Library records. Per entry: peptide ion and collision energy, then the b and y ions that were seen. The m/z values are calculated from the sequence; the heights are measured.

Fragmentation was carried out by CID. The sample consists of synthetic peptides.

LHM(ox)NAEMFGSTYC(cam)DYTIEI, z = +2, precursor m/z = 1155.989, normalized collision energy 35
374.23	5	y3
475.28	7	y4
512.23	2	b4
524.22	1	b9^2
567.74	3	b10^2
583.27	7	b5
618.26	1	b11^2
638.34	6	y5
712.31	27	b6
753.37	3	y6
837.32	9	b14^2
843.35	35	b7
913.40	14	y7
918.85	10	b15^2
990.42	76	b8
1025.92	87	b17^2
1047.44	29	b9
1076.46	42	y8
1099.45	4	y18^2
1134.47	100	b10
1177.51	10	y9
1235.52	13	b11
1264.54	5	y10
1321.56	21	y11
1398.58	18	b12
1468.63	19	y12
1558.61	10	b13
1599.67	9	y13
1673.64	9	b14
1728.71	3	y14
1799.75	1	y15
1836.70	16	b15
1913.79	2	y16
1937.75	4	b16

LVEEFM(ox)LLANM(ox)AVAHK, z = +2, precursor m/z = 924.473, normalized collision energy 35
284.17	7	y2
342.20	7	b3
355.21	32	y3
454.28	13	y4
471.24	15	b4
525.31	23	y5
542.30	4	y10^2
618.31	18	b5
672.35	26	y6
689.35	20	y12^2
753.88	23	y13^2
765.35	25	b6
786.39	81	y7
818.40	62	y14^2
851.42	55	b15^2
857.43	94	y8
867.93	53	y15^2
878.43	100	b7
970.51	62	y9
991.52	23	b8
1062.55	31	b9
1083.60	40	y10
1176.60	17	b10
1230.63	22	y11
1323.63	10	b11
1377.70	10	y12
1394.67	9	b12
1493.74	9	b13
1506.74	5	y13
1564.78	8	b14
1635.79	2	y14
1701.83	10	b15

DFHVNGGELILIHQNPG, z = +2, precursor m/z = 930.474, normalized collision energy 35
287.14	1	y3
400.16	5	b3
415.19	1	y4
446.26	1	y8^2
485.22	3	b9^2
499.23	7	b4
552.25	8	y5
567.32	3	y10^2
595.83	1	y11^2
598.31	2	b11^2
613.27	7	b5
624.34	1	y12^2
665.34	5	y6
670.29	5	b6
681.36	1	y13^2
723.38	5	b13^2
727.32	2	b7
778.42	17	y7
787.41	11	b14^2
799.43	10	y15^2
844.43	100	b15^2
856.36	49	b8
872.96	11	y16^2
891.50	13	y8
892.96	41	b16^2
969.44	5	b9
1004.59	3	y9
1082.53	17	b10
1133.63	1	y10
1190.65	3	y11
1195.61	9	b11
1247.67	6	y12
1308.69	13	b12
1361.72	9	y13
1445.75	3	b13
1460.79	4	y14
1573.81	2	b14
1597.84	1	y15
1687.86	4	b15

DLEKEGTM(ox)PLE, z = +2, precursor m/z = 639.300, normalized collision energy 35
229.12	4	b2
261.14	3	y2
358.16	61	b3
358.20	61	y3
387.19	1	b7^2
460.71	2	b8^2
460.72	2	y8^2
486.26	3	b4
505.23	8	y4
509.23	6	b9^2
525.24	6	y9^2
565.77	29	b10^2
581.79	2	y10^2
606.28	5	y5
615.30	8	b5
663.30	5	y6
672.32	4	b6
773.37	8	b7
792.34	9	y7
920.40	100	b8
920.44	100	y8
1017.46	1	b9
1049.48	9	y9
1130.54	7	b10
1162.57	1	y10

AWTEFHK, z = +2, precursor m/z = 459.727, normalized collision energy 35
147.11	2	y1
258.12	34	b2
284.17	2	y2
331.17	2	y5^2
359.17	3	b3
386.67	1	b6^2
424.21	16	y6^2
431.24	7	y3
488.21	1	b4
560.28	11	y4
635.28	1	b5
661.33	100	y5
772.34	9	b6
847.41	1	y6

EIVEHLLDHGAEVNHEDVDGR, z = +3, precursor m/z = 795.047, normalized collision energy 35
232.14	13	y2
243.13	2	b2
281.14	1	y5^2
342.20	1	b3
347.17	3	y3
361.20	1	b6^2
414.19	6	y7^2
446.24	18	y4
471.21	5	y8^2
471.24	5	b4
475.25	1	b8^2
520.74	9	y9^2
561.26	9	y5
572.29	3	b10^2
585.26	6	y10^2
607.81	3	b11^2
608.30	13	b5
620.78	4	y11^2
649.29	12	y12^2
672.33	10	b12^2
690.31	15	y6
717.82	78	y13^2
721.39	18	b6
775.33	19	y14^2
778.89	12	b14^2
827.36	14	y7
831.88	33	y15^2
834.47	6	b7
847.42	9	b15^2
888.42	35	y16^2
911.94	9	b16^2
941.41	20	y8
949.50	25	b8
956.95	36	y17^2
969.45	26	b17^2
1018.99	3	b18^2
1021.47	20	y18^2
1040.48	9	y9
1071.00	22	y19^2
1076.50	100	b19^2
1086.56	8	b9
1127.55	4	y20^2
1143.58	2	b10
1169.52	5	y10
1214.62	4	b11
1240.56	2	y11
1297.58	3	y12
1343.66	4	b12
1434.64	3	y13
1442.73	5	b13
1549.66	1	y14
1556.77	2	b14
1662.75	1	y15
1693.83	1	b15

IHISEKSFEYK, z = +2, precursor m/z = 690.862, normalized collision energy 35
251.15	48	b2
310.18	28	y2
337.16	2	y5^2
354.71	1	b6^2
364.23	34	b3
398.22	1	b7^2
401.21	1	y6^2
439.22	10	y3
451.27	5	b4
509.25	3	y8^2
536.28	4	b9^2
565.79	10	y9^2
580.31	11	b5
586.29	8	y4
617.81	13	b10^2
634.32	71	y10^2
673.32	88	y5
708.40	7	b6
795.44	2	b7
801.41	15	y6
930.46	12	y7
942.50	3	b8
1017.49	79	y8
1071.55	54	b9
1130.57	100	y9
1234.61	11	b10
1267.63	1	y10

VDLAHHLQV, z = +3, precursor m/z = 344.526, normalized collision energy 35
118.09	8	y1
215.10	5	b2
246.14	5	y2
248.65	1	y4^2
268.64	1	b5^2
317.18	6	y5^2
328.19	1	b3
337.17	3	b6^2
352.70	1	y6^2
359.23	1	y3
393.72	3	b7^2
399.22	1	b4
409.24	17	y7^2
457.75	100	b8^2
466.75	38	y8^2
496.29	1	y4
536.28	1	b5
633.35	1	y5
673.34	1	b6
704.38	1	y6
786.43	1	b7

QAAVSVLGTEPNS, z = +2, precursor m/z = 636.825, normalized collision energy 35
200.10	1	b2
220.09	6	y2
271.14	3	b3
317.15	67	y3
370.21	12	b4
446.19	55	y4
457.24	7	b5
547.24	7	y5
556.31	38	b6
604.26	68	y6
669.39	48	b7
717.34	62	y7
726.41	8	b8
816.41	7	y8
827.46	84	b9
903.44	31	y9
956.50	100	b10
1002.51	7	y10
1053.56	2	b11
1073.55	1	y11
1144.58	1	y12
1167.60	1	b12

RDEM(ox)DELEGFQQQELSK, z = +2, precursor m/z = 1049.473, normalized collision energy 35
347.23	14	y3
401.18	12	b3
476.27	13	y4
504.26	1	y8^2
546.22	1	b9^2
548.21	5	b4
597.29	1	y10^2
604.33	13	y5
663.24	86	b5
683.78	5	b11^2
718.36	9	y12^2
732.39	18	y6
747.81	4	b12^2
775.87	2	y13^2
792.28	39	b6
811.84	8	b13^2
849.39	2	y14^2
860.45	34	y7
876.36	28	b14^2
905.37	44	b7
913.91	1	y15^2
932.90	9	b15^2
971.42	31	y16^2
976.42	13	b16^2
1007.52	14	y8
1034.41	100	b8
1064.54	95	y9
1091.43	20	b9
1193.58	30	y10
1238.50	60	b10
1306.66	36	y11
1366.56	45	b11
1435.71	94	y12
1494.62	34	b12
1550.73	7	y13
1622.68	18	b13
1697.77	7	y14
1751.72	28	b14
1826.81	11	y15
1864.80	19	b15
1941.84	1	y16
1951.83	5	b16

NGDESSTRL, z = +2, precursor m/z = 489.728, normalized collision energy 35
172.07	24	b2
282.16	1	y5^2
287.10	27	b3
288.20	11	y2
346.68	2	y6^2
389.25	26	y3
404.20	4	y7^2
416.14	62	b4
424.18	59	b8^2
432.71	11	y8^2
476.28	51	y4
503.17	8	b5
563.31	100	y5
590.21	3	b6
691.25	1	b7
692.36	67	y6
807.38	28	y7
847.35	5	b8
864.41	8	y8